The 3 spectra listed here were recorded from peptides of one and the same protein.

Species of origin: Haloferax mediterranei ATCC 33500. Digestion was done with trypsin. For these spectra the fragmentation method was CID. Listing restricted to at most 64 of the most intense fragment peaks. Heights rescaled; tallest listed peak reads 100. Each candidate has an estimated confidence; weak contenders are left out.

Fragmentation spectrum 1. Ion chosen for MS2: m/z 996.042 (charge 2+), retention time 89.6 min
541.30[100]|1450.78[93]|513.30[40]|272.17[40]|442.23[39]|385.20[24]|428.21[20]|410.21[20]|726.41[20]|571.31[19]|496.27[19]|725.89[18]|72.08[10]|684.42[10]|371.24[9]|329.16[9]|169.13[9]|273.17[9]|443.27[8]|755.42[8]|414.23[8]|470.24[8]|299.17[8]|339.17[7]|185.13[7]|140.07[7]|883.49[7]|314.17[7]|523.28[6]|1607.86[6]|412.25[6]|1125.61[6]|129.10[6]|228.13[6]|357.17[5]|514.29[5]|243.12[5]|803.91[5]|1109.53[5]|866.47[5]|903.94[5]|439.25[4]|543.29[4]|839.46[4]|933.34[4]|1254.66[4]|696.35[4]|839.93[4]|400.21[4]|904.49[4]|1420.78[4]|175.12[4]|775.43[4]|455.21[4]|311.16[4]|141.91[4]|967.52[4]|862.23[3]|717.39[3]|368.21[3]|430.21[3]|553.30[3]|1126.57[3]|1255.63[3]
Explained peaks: Imm-V = 72.08; y1 = 175.12; b2 = 185.13; int(AGV) = 228.13; y2 = 272.17; b3 = 314.17; y3 = 371.24; b4 = 385.20; b5 = 442.23; a6 = 513.30; b6-H2O = 523.28; b6 = 541.30; y5 = 571.31; y6 = 684.42; int(PVEEIQ) = 696.35; y13-NH3++ = 717.39; y13++ = 725.89; y14++ = 775.43; y16++ = 839.46; b9 = 866.47; y8 = 883.49; y10 = 1125.61; y11 = 1254.66; b14 = 1420.78; y13 = 1450.78
First choice: ALEAGVPVEEIQAIEAVPR
P(correct): 0.99

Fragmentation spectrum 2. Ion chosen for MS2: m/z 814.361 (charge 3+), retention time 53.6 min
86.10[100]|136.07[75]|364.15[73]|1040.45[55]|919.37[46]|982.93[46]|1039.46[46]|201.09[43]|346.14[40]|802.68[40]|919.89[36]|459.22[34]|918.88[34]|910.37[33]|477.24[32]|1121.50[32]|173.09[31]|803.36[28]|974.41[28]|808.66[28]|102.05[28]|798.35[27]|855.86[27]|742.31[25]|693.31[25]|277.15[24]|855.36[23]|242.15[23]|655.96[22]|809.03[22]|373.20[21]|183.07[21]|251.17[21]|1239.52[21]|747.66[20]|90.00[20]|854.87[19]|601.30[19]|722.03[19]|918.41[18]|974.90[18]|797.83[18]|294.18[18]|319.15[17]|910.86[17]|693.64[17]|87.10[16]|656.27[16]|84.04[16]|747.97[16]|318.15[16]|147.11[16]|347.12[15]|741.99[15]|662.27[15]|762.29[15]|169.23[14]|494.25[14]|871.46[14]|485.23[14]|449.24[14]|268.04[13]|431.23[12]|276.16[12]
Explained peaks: Imm-L/I = 86.10; Imm-L/I isotope = 87.10; a1 = 102.05; Imm-Y = 136.07; y1 = 147.11; a2 = 173.09; b2-H2O = 183.07; b2 = 201.09; int(LQ) = 242.15; y2 = 276.16; b3-H2O = 346.14; b3 = 364.15; y3 = 373.20; a4 = 449.24; b4-H2O = 459.22; b4 = 477.24; y4-NH3 = 485.23; y5 = 662.27; y17+++ = 693.31; y13++ = 797.83; y14++ = 854.87; y15-NH3++ = 910.37; y15++ = 918.88; y16-NH3++ = 974.41; y16++ = 982.93; y17++ = 1039.46; y10 = 1239.52
First choice: EAYLQQNAFHPTDTYC(cam)EPEK
P(correct): 0.99

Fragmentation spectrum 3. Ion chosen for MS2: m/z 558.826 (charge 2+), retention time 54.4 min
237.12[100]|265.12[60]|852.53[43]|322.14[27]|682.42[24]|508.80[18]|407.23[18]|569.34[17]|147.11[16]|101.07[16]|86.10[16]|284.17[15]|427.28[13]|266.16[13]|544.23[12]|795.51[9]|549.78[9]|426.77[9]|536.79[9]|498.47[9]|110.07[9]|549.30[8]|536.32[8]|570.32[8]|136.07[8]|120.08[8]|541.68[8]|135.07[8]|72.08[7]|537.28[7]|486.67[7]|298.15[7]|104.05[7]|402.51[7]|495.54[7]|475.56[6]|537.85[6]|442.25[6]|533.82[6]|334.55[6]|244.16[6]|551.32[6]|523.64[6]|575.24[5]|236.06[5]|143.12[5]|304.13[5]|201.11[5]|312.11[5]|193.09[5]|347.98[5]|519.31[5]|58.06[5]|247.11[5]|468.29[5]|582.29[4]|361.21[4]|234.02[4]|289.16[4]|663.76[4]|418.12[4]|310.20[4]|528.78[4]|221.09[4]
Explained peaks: Imm-L/I = 86.10; Imm-H = 110.07; Imm-Y = 136.07; y1 = 147.11; int(YG) = 221.09; a2 = 237.12; b2-H2O = 247.11; b2 = 265.12; y2 = 284.17; b3-H2O = 304.13; b3 = 322.14; y8++ = 426.77; y4 = 468.29; y5-H2O = 551.32; y5 = 569.34; y6 = 682.42; y7 = 795.51; y8 = 852.53
First choice: TYGILTAIHK
P(correct): 0.99

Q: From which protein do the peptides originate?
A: A-type ATP synthase subunit A (atpA, I3R1D1).

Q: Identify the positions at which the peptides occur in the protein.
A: EAYLQQNAFHPTDTYCEPEK (502-521), TYGILTAIHK (522-531), ALEAGVPVEEIQAIEAVPR (539-557).

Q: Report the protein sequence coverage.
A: 49 of 586 residues (8%).